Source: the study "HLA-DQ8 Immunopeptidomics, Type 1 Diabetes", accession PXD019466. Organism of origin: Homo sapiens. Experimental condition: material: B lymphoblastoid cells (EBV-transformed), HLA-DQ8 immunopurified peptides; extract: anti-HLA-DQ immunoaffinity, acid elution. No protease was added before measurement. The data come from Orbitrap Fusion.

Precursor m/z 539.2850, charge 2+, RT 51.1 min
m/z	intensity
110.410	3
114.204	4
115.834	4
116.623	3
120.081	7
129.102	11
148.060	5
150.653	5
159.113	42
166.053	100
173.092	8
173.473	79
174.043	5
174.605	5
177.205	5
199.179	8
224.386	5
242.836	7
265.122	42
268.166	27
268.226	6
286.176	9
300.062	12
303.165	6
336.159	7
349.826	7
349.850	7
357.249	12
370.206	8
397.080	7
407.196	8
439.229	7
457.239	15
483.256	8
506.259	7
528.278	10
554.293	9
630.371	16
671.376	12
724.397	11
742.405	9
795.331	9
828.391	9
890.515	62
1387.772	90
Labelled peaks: {"166.05": "y1 +M(+15.99)", "265.12": "y2 +V", "336.16": "y3 +A", "407.20": "y4 +A", "506.26": "y5 +V", "173.09": "b2 +AT", "286.18": "b3 +L", "671.38": "b8", "742.41": "b9 +A", "268.17": "b3-18", "483.26": "b6-18", "554.29": "b7-18", "724.40": "b9-18"}
Candidate: ATLASGAVAAVM(+15.99) 99%
PTMs: oxidation on M12
Elemental formula: C45H80N12O16S
Share of listed intensity explained: 35%
Backbone bonds with an ion: 7 of 11
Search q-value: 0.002
Taxon: Homo sapiens
Measured neutral mass: 1076.555 Da
Residues whose order the peaks leave open: A1-T2, A4-A7